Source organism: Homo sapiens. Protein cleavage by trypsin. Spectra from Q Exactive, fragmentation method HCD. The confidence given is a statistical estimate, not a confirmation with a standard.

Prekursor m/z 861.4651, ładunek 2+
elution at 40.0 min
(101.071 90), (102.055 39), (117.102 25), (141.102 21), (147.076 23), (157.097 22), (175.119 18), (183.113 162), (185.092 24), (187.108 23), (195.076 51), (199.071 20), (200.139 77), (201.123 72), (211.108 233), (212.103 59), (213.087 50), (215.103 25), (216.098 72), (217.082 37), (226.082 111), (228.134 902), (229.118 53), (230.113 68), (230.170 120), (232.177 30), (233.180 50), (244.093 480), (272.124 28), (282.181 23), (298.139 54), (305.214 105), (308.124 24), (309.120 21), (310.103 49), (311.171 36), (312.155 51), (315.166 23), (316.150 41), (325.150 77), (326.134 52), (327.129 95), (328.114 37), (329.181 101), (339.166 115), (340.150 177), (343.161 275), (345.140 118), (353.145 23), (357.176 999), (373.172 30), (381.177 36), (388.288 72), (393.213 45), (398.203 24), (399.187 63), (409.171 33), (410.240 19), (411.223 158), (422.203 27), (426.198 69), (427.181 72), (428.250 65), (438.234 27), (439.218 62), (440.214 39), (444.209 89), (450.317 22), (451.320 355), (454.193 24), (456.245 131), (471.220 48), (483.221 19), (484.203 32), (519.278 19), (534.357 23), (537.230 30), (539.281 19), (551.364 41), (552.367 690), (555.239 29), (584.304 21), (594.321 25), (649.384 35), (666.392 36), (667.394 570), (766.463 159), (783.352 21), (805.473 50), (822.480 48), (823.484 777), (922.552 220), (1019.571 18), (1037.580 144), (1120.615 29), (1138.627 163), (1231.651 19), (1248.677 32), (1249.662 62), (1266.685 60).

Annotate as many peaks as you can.
451.320 y1 +K(tmtpro), 552.367 y2 +T, 667.394 y3 +D, 766.463 y4 +V, 823.484 y5 +G, 922.552 y6 +V, 1037.580 y7 +D, 1138.627 y8 +T, 1266.685 y9 +Q, 228.134 b2 +IN, 357.176 b3 +E, 456.245 b4 +V, 584.304 b5 +Q, 534.357 y2-H2O, 649.384 y3-H2O, 805.473 y5-H2O, 1019.571 y7-H2O, 1120.615 y8-H2O, 1248.677 y9-H2O, 1249.662 y9-NH3, 211.108 b2-NH3, 339.166 b3-H2O, 340.150 b3-NH3, 438.234 b4-H2O, 439.218 b4-NH3, 783.352 b7-NH3, 200.139 a2, 329.181 a3, 428.250 a4, 157.097 VG internal, 187.108 DV-CO internal, 199.071 TD-H2O internal, 201.123 EV-CO internal, 212.103 QT-H2O internal, 215.103 DV internal, 216.098 NE-CO internal, 217.082 TD internal, 226.082 NE-H2O internal, 229.118 EV internal, 230.113 QT internal, 244.093 NE internal, 272.124 DVG internal, 298.139 TDV-H2O internal, 316.150 TDV internal, 325.150 NEV-H2O internal, 327.129 QTD-H2O internal, 343.161 NEV internal, 345.140 QTD internal, 373.172 TDVG internal, 444.209 VQTD internal, 471.220 NEVQ internal, 101.071 Imm-Q, 102.055 Imm-E, 305.214 whole tag

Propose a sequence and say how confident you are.
  INEVQTDVGVDTK(tmtpro) | 99%

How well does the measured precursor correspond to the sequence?
Using the theoretical m/z of 861.4657, one obtains an error of -0.7 ppm.